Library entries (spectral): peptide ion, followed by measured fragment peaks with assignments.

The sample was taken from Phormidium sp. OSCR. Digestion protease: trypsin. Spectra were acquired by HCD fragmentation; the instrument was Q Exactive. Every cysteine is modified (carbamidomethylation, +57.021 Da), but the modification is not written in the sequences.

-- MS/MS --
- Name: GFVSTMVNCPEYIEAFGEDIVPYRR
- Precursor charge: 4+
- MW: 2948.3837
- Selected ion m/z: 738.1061
No.        Mass       Int.       label
1          203.121    107
2          205.097    452        b2
3          211.144    220
4          215.139    172
5          227.102    273
6          231.114    109
7          235.107    360
8          243.133    197
9          244.093    206
10         249.123    269
11         277.118    193
12         290.145    184
13         302.116    196        internal-STM-H2O
14         304.164    228        b3
15         320.124    293        internal-STM
16         326.170    207
17         373.150    186
18         403.229    282
19         437.214    190
20         516.315    358
21         552.792    267        y9++
22         554.726    434
23         574.308    104        y4-NH3
24         587.352    878
25         591.333    164        y4
26         600.274    252
27         611.269    104
28         626.325    238        y10++
29         661.263    253
30         661.842    388        y11++
31         662.353    310
32         668.782    420
33         680.375    217
34         681.358    267
35         705.343    191        y17+++
36         716.395    625
37         717.291    158
38         726.364    718        y12++
39         758.322    672
40         773.847    174
41         774.352    210
42         782.906    521        y13++
43         784.394    176
44         803.488    328        y6
45         831.357    365
46         863.460    986
47         864.446    991        y14++
48         907.456    237
49         929.458    193
50         934.501    455
51         944.446    294
52         965.029    203
53         977.487    1000       y16++
54         992.417    327
55         1015.485   258
56         1057.500   199        y17++
57         1108.456   177
58         1109.512   188
59         1114.523   263        y18++
60         1200.555   191
61         1221.529   222
62         1291.621   189
63         1336.560   431
64         1337.538   161
Estimated confidence: 99%

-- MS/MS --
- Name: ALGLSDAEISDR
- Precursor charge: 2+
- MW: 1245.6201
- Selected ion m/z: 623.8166
No.        Mass       Int.       label
1          86.097     1000       L/I immonium
2          101.071    60
3          110.071    71
4          120.081    67
5          129.102    250
6          130.050    110
7          130.086    138
8          136.076    630
9          142.122    60
10         143.118    172        internal-LG-CO
11         147.076    244
12         147.113    203
13         157.133    574        a2
14         171.113    70         internal-LG
15         173.129    60         internal-LS-CO
16         175.119    259        y1
17         185.128    301        b2
18         185.165    282
19         187.107    65
20         187.144    139
21         197.128    133
22         201.123    59         internal-LS
23         207.113    51
24         213.160    100
25         215.139    128
26         226.118    77
27         242.150    487        b3
28         246.145    93
29         260.196    66
30         272.172    77
31         284.160    50
32         327.239    157
33         328.186    120
34         377.178    97         y3
35         490.263    118        y4
36         510.776    42
37         511.277    75
38         529.275    46
39         564.234    62
40         573.243    58
41         592.766    54
42         593.293    58
43         614.761    54
44         619.305    116        y5
45         639.402    41
46         640.399    49
47         690.341    221        y6
48         715.329    56
49         716.340    60
50         805.366    186        y7
51         818.441    72
52         819.440    140
53         856.478    47
54         871.379    43
55         872.383    57
56         885.501    44
57         892.401    583        y8
58         985.461    59
59         986.475    67
60         1005.477   48         y9
61         1032.541   68
62         1033.533   194
63         1062.504   354        y10
64         1099.563   42
Estimated confidence: 99%